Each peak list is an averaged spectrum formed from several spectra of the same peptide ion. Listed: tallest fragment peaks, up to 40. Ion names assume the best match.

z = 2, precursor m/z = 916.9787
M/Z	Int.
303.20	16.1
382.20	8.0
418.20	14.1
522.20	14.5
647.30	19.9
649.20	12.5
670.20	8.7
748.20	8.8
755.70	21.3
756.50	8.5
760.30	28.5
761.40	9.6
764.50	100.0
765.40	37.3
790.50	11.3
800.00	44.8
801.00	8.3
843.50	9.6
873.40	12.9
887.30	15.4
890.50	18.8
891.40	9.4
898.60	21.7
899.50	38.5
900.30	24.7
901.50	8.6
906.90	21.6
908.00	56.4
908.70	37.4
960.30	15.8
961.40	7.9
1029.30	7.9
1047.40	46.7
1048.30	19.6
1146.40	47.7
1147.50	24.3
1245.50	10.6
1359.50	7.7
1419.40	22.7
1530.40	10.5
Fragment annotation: 303.20 is y2 | 418.20 is y3 | 647.30 is y5 | 760.30 is y6 | 1047.40 is y9 | 1146.40 is y10 | 1245.50 is y11 | 1359.50 is y12 | 764.50 is y14++ | 800.00 is y15++ | 843.50 is y16++ | 1029.30 is y9-H2O | 670.20 is b7-NH3 | 873.40 is y7 or b9 | 960.30 is b10 or y8 | 908.00 is prec-H2O++ | 908.70 is prec-NH3++ | 761.40 is y6 M+1 | 1048.30 is y9 M+1 | 1147.50 is y10 M+1
Call: FSAPANVVSSILNDDRK (secure)
Chemical formula: C79H129N23O27
Share of listed intensity explained: 62%
Protein's organism: Escherichia coli
Residues whose order the peaks leave open: P4-A5, S9-I11, N13-D14, R16-K17

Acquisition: Origin (species): Escherichia coli. These are CID spectra. Fragment m/z values are accurate only to about 0.5.